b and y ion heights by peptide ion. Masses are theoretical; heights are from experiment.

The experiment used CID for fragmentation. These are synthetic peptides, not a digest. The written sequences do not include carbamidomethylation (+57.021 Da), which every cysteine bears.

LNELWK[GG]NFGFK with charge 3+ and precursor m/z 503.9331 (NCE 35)
427.730: 1000 = y6(2+), 520.769: 880 = y7(2+), 698.854: 720 = y10(2+), 641.833: 690 = y9(2+), 612.314: 610 = y5, 351.203: 320 = y3, 577.311: 270 = y8(2+), 357.177: 230 = b3
228.134: 200 = b2, 656.340: 200 = b5, 470.261: 180 = b4, 449.743: 90 = b6(2+), 294.181: 80 = y2, 498.271: 80 = y4, 608.809: 80 = b9(2+), 580.298: 70 = b8(2+)
682.343: 60 = b10(2+), 854.452: 60 = y6, 306.661: 30 = y5(2+), 147.113: 20 = y1, 1040.531: 20 = y7, 249.639: 10 = y4(2+), 898.478: 10 = b6

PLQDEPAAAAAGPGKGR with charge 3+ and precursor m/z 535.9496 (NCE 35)
698.352: 1000 = y15(2+), 634.323: 260 = y14(2+), 512.288: 240 = y12(2+), 754.894: 200 = y16(2+), 576.810: 180 = y13(2+), 571.331: 150 = y6, 211.144: 90 = b2, 514.310: 90 = y5
642.368: 90 = y7, 339.203: 70 = b3, 454.230: 60 = b4, 321.688: 50 = y7(2+), 822.399: 50 = b8, 893.436: 50 = b9, 286.169: 40 = y6(2+), 357.206: 40 = y8(2+)
583.272: 40 = b5, 713.405: 40 = y8, 428.243: 30 = y10(2+), 784.442: 30 = y9, 232.140: 20 = y2, 257.658: 20 = y5(2+), 392.725: 20 = y9(2+), 417.257: 20 = y4
751.362: 20 = b7, 855.480: 20 = y10, 964.473: 20 = b10

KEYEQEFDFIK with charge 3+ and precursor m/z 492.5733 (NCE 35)
669.361: 1000 = y5, 404.180: 600 = b6(2+), 339.658: 520 = b5(2+), 798.403: 450 = y6, 522.292: 420 = y4, 335.184: 380 = y5(2+), 463.735: 360 = y7(2+), 550.251: 360 = b4
665.304: 290 = b10(2+), 678.309: 250 = b5, 477.714: 220 = b7(2+), 421.208: 190 = b3, 807.352: 170 = b6, 399.705: 110 = y6(2+), 258.145: 100 = b2, 407.265: 100 = y3
608.761: 90 = b9(2+), 261.650: 80 = y4(2+), 275.629: 70 = b4(2+), 260.197: 60 = y2, 609.787: 50 = y9(2+), 147.113: 40 = y1, 535.227: 40 = b8(2+), 674.309: 40 = y10(2+)
528.256: 20 = y8(2+), 1216.516: 20 = b9

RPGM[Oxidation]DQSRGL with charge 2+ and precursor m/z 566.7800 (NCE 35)
560.315: 1000 = y5, 472.722: 568 = b8(2+), 254.161: 545 = b2, 879.399: 409 = y8, 573.245: 318 = b5, 501.233: 227 = b9(2+), 976.452: 159 = y9, 488.729: 136 = y9(2+)
432.257: 91 = y4, 458.218: 68 = b4, 701.304: 68 = b6, 675.342: 45 = y6, 788.336: 45 = b7, 189.123: 23 = y2, 394.671: 23 = b7(2+), 411.692: 23 = y7(2+)

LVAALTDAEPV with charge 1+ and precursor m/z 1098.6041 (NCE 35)
884.472: 1000 = b9, 755.430: 70 = b8, 684.393: 30 = b7, 981.525: 30 = b10, 569.366: 20 = b6, 886.452: 10 = y9

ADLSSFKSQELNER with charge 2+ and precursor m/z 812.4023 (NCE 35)
719.370: 1000 = y12(2+), 875.422: 750 = y7, 1003.517: 460 = y8, 662.828: 190 = y11(2+), 1150.585: 180 = y9, 531.289: 160 = y4, 788.390: 150 = y6, 660.331: 120 = y5
619.312: 110 = y10(2+), 776.884: 110 = y13(2+), 1237.617: 110 = y10, 575.796: 90 = y9(2+), 621.288: 80 = b6, 1093.516: 60 = b10, 1324.649: 60 = y11, 1449.686: 60 = b13
749.383: 50 = b7, 836.415: 50 = b8, 418.204: 40 = y3, 300.155: 30 = b3, 502.262: 30 = y8(2+), 964.473: 30 = b9, 1206.600: 30 = b11, 304.162: 20 = y2
438.215: 20 = y7(2+), 474.219: 20 = b5, 725.346: 20 = b13(2+), 1320.643: 20 = b12, 375.195: 10 = b7(2+), 387.187: 10 = b4, 418.711: 10 = b8(2+)